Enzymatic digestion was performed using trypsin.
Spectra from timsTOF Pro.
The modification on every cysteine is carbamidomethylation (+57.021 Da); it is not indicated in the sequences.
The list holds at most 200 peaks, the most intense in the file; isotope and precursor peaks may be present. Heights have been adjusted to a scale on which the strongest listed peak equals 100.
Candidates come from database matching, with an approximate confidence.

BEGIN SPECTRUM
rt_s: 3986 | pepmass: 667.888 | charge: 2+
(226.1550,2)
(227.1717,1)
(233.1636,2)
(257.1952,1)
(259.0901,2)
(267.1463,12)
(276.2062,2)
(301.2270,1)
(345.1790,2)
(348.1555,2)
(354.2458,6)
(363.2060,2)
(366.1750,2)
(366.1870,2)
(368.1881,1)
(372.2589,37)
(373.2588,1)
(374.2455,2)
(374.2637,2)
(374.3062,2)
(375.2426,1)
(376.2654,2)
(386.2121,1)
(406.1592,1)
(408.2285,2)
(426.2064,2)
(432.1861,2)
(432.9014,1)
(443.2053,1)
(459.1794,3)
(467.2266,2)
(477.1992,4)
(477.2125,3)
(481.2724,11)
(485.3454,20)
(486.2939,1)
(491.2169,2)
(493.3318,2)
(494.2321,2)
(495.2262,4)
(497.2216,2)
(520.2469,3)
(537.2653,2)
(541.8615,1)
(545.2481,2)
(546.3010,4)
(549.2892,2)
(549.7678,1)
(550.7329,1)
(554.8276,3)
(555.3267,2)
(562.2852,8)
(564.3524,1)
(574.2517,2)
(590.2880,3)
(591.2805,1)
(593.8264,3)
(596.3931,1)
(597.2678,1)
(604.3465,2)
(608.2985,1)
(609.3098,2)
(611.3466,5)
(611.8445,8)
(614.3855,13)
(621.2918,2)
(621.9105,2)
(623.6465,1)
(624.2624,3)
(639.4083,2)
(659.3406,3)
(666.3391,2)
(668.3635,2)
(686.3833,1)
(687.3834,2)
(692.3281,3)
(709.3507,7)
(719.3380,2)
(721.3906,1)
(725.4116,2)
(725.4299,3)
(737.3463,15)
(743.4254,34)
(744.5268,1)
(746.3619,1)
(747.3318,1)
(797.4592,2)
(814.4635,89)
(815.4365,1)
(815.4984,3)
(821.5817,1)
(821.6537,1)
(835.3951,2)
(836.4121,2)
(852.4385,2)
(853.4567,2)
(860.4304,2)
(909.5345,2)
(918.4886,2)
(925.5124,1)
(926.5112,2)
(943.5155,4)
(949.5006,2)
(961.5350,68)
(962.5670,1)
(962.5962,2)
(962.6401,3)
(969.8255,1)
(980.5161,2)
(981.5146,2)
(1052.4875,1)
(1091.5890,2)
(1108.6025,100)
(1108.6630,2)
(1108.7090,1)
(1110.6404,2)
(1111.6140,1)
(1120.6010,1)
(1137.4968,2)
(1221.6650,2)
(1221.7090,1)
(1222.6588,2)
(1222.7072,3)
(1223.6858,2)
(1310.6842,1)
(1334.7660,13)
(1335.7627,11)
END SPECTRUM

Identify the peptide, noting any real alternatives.
LLFFAEELPKK (99%)

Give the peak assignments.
[(372.2589, "y3"), (485.3454, "y4"), (614.3855, "y5"), (743.4254, "y6"), (814.4635, "y7"), (961.5350, "y8"), (481.2724, "y8^2"), (1108.6025, "y9"), (1221.6650, "y10"), (611.3466, "y10^2"), (227.1717, "b2"), (374.2455, "b3"), (721.3906, "b6"), (257.1952, "y2-H2O"), (725.4116, "y6-H2O"), (363.2060, "y6-H2O^2"), (943.5155, "y8-H2O"), (1091.5890, "y9-NH3"), (546.3010, "y9-NH3^2"), (1334.7660, "p"), (226.1550, "internal PK"), (259.0901, "internal EE"), (348.1555, "internal FAE"), (408.2285, "internal LFF"), (477.1992, "internal FAEE"), (495.2262, "internal FFAE"), (373.2588, "y3 iso1"), (1222.6588, "y10 iso1"), (1335.7627, "p iso1")]

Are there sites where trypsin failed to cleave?
Missed sites: 1, after K10.

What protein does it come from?
Carboxylic ester hydrolase (A0A8C1XVN8, Cyprinus carpio), residues 532 to 542 (not unique: other genes encoding it, 2).

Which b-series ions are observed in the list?
b2, b3 and b6.